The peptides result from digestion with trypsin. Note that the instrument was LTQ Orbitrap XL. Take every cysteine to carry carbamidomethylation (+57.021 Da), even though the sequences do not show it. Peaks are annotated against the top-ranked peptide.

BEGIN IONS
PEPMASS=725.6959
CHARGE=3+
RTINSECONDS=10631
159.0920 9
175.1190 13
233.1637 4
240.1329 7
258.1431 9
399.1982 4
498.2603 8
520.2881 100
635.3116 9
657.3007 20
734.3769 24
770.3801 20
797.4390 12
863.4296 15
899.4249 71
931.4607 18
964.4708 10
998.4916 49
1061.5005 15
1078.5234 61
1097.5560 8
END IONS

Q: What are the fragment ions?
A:
y4	520.2881
b7	899.4249
y9	1078.5234
b8	998.4916
y6	734.3769
b6	770.3801
b5	657.3007
y9-NH3	1061.5005
y7	863.4296
y1	175.1190
y8	964.4708
y5	635.3116
b9	1097.5560

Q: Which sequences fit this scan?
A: HYQLDLEVVNTEVDPTFR
Reliability: near certain
Other contenders: none close

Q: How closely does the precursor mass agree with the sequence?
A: Taking 725.6954 as the calculated m/z, the error equals +0.7 ppm.

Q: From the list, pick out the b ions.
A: b5, b6, b7, b8 and b9.

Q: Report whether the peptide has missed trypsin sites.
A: Zero missed sites.

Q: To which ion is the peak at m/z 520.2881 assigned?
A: What appears at m/z 520.2881 is y4, namely the last 4 residues (PTFR), charge 1+.